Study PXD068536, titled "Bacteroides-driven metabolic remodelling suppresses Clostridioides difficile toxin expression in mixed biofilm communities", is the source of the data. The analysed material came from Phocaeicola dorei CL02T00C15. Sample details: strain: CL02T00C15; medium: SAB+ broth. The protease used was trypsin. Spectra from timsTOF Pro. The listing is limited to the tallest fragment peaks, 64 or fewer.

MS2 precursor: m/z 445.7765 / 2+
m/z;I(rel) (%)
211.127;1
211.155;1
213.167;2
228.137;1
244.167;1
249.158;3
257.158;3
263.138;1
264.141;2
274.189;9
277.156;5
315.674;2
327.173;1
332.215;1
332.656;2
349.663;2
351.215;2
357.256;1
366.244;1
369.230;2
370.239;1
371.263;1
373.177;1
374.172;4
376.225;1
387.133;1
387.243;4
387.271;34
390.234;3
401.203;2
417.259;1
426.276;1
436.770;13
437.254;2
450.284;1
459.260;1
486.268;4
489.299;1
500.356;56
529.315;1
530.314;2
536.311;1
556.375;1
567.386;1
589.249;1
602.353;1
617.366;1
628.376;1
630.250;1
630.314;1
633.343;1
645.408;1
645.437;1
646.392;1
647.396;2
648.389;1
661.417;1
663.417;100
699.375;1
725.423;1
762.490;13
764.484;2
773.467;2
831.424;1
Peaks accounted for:
| m/z | ion |
|---|---|
| 274.189 | y2 |
| 387.271 | y3 |
| 500.356 | y4 |
| 663.417 | y5 |
| 332.215 | y5++ |
| 762.490 | y6 |
| 228.137 | b2 |
| 617.366 | b5 |
| 257.158 | y2-NH3 |
| 370.239 | y3-NH3 |
| 646.392 | y5-NH3 |
| 374.172 | b3-NH3 |
| 486.268 | b4-H2O |
| 436.770 | precursor-H2O++ |
| 263.138 | internal VY |
| 277.156 | internal YL |
| 376.225 | internal VYL |
Best hit: QVYLIVR
Match confidence: secure
Modified residues: none
Formula: C42H71N11O10
Backbone bonds with an ion: 5 of 6
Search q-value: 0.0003
Protein's organism: Phocaeicola dorei
Measured neutral mass: 889.538 Da